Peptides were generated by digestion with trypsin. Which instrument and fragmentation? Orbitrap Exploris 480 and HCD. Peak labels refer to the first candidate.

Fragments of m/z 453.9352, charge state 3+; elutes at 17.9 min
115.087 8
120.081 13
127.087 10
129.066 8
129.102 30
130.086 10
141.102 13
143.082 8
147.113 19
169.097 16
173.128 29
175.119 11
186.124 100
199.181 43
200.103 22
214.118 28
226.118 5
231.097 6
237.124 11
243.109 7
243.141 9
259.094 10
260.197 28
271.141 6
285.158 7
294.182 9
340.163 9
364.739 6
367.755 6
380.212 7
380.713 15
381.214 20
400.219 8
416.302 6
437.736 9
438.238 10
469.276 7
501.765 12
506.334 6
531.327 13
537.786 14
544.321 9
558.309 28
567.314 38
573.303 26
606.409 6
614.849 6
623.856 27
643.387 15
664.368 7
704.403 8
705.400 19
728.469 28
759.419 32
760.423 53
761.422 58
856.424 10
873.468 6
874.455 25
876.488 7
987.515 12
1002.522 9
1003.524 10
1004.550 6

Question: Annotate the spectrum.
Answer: [(147.113, "y1"), (260.197, "y2"), (728.469, "y6"), (364.739, "y6 2+"), (567.314, "y9 2+"), (623.856, "y10 2+"), (129.102, "y1-H2O"), (130.086, "y1-NH3"), (558.309, "y9-H2O 2+"), (614.849, "y10-H2O 2+"), (199.181, "a2"), (469.276, "PKKD internal"), (120.081, "Imm-F")]

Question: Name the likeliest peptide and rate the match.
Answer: LIEEFPKKDLK
Assignment confidence: 0.98
Competing matches: none close